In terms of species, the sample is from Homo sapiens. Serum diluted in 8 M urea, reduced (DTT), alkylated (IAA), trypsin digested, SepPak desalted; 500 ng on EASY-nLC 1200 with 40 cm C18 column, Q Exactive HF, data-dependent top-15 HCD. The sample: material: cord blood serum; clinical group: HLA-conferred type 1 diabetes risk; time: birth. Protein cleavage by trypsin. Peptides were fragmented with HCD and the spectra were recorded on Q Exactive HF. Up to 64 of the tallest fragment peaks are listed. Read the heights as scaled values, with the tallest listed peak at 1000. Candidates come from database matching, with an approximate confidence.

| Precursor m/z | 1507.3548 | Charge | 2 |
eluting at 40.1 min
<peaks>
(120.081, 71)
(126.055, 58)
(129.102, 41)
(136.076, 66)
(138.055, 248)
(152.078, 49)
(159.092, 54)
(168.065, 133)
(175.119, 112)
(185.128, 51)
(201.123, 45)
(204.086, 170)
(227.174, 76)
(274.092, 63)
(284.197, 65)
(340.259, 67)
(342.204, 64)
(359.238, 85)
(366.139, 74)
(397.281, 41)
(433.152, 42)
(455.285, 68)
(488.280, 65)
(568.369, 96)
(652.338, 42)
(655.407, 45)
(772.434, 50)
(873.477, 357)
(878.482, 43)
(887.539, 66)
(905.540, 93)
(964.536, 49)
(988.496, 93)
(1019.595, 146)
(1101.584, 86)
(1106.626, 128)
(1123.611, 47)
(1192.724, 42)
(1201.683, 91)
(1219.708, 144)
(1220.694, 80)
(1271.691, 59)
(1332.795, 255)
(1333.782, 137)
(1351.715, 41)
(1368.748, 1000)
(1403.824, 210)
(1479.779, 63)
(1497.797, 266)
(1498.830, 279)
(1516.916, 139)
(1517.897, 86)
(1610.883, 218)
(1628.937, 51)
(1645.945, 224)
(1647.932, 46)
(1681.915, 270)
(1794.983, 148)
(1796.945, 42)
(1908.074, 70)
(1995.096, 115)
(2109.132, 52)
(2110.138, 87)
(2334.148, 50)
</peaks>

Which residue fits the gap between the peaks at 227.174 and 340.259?
The gap comes to 113.085. The residue that fits is leucine or isoleucine (L/I), residue mass 113.084.

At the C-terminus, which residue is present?
The residue is arginine (R).

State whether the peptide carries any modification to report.
No, there is none to report.

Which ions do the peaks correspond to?
* 1368.748 = y13
* 873.477 = y8
* 1498.830 = prec-NH3++
* 1681.915 = y16
* 1497.797 = y14
* 1332.795 = b12
* 1645.945 = b15
* 1610.883 = y15
* 1403.824 = b13
* 1794.983 = y17
* 1019.595 = b9
* 1219.708 = b11
* 1516.916 = b14
* 1106.626 = b10
* 1995.096 = y19
* 175.119 = y1
* 568.369 = b5
* 905.540 = b8
* 988.496 = y9
* 1201.683 = b11-H2O
* 2110.138 = y20 isotope
* 1101.584 = y10
* 359.238 = y3
* 227.174 = b2
* 1908.074 = y18
* 455.285 = int. LLLD
* 340.259 = b3
* 887.539 = b8-H2O
* 488.280 = y4
* 284.197 = int. GIL
* 342.204 = int. LLD
* 1479.779 = y14-H2O
* 1271.691 = y12
* 2109.132 = y20
* 1628.937 = b15-NH3
* 185.128 = int. LA
* 772.434 = y7
* 1123.611 = y21++
* 201.123 = int. LS
* 1351.715 = y13-NH3

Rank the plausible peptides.
LLLLDLSHNSLLALEPGILDTANVEALR
Estimated confidence: 0.99

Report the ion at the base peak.
The peak at m/z 1368.748 is assigned to y13, which represents the last 13 residues (PGILDTANVEALR), charge 1+.

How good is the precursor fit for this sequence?
The deviation from the calculated m/z of 1507.3502 is +3.0 ppm.

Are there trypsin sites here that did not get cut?
No missed sites.